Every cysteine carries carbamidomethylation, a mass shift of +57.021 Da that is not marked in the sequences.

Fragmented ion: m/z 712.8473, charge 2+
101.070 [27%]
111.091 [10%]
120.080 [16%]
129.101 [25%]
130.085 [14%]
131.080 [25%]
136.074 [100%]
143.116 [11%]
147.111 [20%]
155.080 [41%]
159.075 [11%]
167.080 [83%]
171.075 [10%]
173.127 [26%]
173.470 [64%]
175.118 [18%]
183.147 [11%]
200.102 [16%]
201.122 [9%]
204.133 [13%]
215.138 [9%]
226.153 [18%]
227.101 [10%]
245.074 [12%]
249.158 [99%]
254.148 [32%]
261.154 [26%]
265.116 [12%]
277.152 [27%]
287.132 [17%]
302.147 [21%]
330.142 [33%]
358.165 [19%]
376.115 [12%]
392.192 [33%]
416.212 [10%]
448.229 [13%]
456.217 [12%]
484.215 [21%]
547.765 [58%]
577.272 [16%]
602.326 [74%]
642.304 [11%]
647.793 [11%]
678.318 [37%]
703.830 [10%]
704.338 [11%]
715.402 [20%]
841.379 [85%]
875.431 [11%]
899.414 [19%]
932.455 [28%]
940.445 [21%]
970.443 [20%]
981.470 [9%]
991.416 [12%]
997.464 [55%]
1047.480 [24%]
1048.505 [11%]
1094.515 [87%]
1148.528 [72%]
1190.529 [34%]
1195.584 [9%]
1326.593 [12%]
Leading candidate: IYTDGCLPIMNK, 99%
Modifications: only the fixed ones; Molecular formula: C62H101N15O19S2; Calculated monoisotopic mass: 1423.6840 Da; Explained intensity: 35%; Precursor neutral mass: 1423.680 Da
Ion assignments:
| m/z | ion |
|---|---|
| 147.111 | y1 |
| 261.154 | y2 |
| 392.192 | y3 |
| 602.326 | y5 |
| 715.402 | y6 |
| 875.431 | y7 |
| 932.455 | y8 |
| 1047.480 | y9 |
| 1148.528 | y10 |
| 277.152 | b2 |
| 129.101 | y1-H2O |
| 130.085 | y1-NH3 |
| 647.793 | y11-NH3²⁺ |
| 249.158 | a2 |
| 703.830 | parent-H2O²⁺ |
| 704.338 | parent-NH3²⁺ |
| 136.074 | Imm-Y |

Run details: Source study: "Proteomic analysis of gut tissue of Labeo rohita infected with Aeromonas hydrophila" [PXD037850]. Origin (species): Labeo rohita. SDS lysis, FASP trypsin digestion, C18 tip cleanup; 1 ug peptides on Easy-nLC 1200 with Orbitrap Fusion, 120 min gradient, DDA, label-free quantification. Recorded for this sample: material: intestine tissue; treatment: vehicle (PBS injection); time: 48 hours post infection. Enzymatic digestion was performed using trypsin. Mass spectrometer: Orbitrap Fusion. Fragmentation method: HCD.